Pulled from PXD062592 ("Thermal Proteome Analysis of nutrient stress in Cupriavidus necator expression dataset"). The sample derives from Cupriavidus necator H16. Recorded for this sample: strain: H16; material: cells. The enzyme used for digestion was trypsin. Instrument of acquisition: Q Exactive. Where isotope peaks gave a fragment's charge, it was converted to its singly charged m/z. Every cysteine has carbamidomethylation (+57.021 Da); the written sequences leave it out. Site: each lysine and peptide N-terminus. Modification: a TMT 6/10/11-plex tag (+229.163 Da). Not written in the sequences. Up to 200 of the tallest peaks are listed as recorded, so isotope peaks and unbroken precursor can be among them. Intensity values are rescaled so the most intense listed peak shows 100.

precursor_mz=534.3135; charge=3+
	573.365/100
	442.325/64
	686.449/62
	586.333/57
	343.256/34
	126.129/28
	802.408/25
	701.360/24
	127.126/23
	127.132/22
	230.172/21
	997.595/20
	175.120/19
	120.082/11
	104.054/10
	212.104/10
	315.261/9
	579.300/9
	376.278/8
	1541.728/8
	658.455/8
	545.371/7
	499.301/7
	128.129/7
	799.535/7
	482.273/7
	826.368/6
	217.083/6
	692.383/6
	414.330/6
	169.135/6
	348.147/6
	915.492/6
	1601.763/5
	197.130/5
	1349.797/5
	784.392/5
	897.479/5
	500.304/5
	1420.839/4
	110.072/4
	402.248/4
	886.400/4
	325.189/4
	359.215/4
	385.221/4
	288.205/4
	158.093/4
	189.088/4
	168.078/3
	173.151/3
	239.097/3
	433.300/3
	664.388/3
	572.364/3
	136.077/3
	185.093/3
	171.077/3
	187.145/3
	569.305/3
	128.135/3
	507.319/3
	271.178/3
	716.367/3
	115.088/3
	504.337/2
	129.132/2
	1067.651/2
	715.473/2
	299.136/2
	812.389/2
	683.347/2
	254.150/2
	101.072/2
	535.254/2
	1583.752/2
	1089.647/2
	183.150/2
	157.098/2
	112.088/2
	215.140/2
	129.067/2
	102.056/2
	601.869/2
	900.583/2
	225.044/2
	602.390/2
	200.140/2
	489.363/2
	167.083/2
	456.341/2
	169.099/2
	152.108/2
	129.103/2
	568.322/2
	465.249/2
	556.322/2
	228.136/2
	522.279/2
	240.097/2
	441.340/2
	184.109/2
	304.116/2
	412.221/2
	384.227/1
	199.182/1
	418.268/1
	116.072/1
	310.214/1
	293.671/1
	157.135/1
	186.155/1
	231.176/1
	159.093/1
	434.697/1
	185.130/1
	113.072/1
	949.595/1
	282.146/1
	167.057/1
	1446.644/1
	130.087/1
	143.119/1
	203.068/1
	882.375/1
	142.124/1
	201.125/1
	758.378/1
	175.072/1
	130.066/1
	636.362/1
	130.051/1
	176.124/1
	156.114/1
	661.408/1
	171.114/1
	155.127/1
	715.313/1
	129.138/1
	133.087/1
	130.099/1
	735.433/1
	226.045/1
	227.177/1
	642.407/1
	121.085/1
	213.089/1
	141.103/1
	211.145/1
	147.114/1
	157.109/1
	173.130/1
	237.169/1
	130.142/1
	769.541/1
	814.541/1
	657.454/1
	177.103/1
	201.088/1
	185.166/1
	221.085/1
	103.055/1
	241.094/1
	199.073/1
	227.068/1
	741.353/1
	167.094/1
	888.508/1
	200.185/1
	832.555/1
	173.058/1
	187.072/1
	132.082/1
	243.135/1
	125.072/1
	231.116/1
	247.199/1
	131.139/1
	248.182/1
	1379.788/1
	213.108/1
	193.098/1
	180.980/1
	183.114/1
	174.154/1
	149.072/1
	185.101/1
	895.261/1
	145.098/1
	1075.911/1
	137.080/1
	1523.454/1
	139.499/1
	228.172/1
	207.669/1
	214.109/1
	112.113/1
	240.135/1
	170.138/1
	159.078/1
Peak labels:
175.12 → y1 +R
288.21 → y2 +I
402.25 → y3 +N
499.30 → y4 +P
586.33 → y5 +S
293.67 → y5(2+)
701.36 → y6 +D
802.41 → y7 +T
915.49 → y8 +L
343.26 → b1 +L
442.33 → b2 +V
573.37 → b3 +M
686.45 → b4 +L
799.54 → b5 +L
900.58 → b6 +T
157.11 → y1-H2O
158.09 → y1-NH3
271.18 → y2-NH3
385.22 → y3-NH3
482.27 → y4-NH3
568.32 → y5-H2O
569.31 → y5-NH3
683.35 → y6-H2O
784.39 → y7-H2O
897.48 → y8-H2O
997.60 → b7-H2O
315.26 → a1
414.33 → a2
545.37 → a3
658.46 → a4
157.10 → SP-CO internal
167.08 → SP-H2O internal
175.07 → DS-CO internal
184.11 → PN-CO internal
185.09 → SP internal
187.15 → LT-CO internal
189.09 → TD-CO internal
197.13 → LT-H2O internal
199.07 → TD-H2O internal
199.18 → LL-CO internal
200.14 → NI-CO internal
203.07 → DS internal
212.10 → PN internal
215.14 → LT internal
217.08 → TD internal
227.18 → LL internal
228.14 → NI internal
231.12 → VM internal
299.14 → SPN internal
304.12 → TDS internal
325.19 → PNI internal
412.22 → SPNI internal
104.05 → Imm-M
112.09 → Imm-R-NH3
230.17 → whole tag
126.13 → tag reporter
127.13 → tag reporter
127.13 → tag reporter
128.13 → tag reporter
128.14 → tag reporter
129.13 → tag reporter
129.14 → tag reporter
130.14 → tag reporter
131.14 → tag reporter
176.12 → y1 isotope
213.11 → PN internal isotope
231.18 → whole tag isotope
500.30 → y4 isotope
Proposed sequence: LVMLLTDSPNIR
Confidence: 0.99
Formula: C68[13C]4H126N17[15N]O20S | Precursor mass error: -2.1 ppm | Matched intensity: 74% | Bond coverage: 11 of 11 | Species: Cupriavidus necator | Residues whose order the peaks leave open: none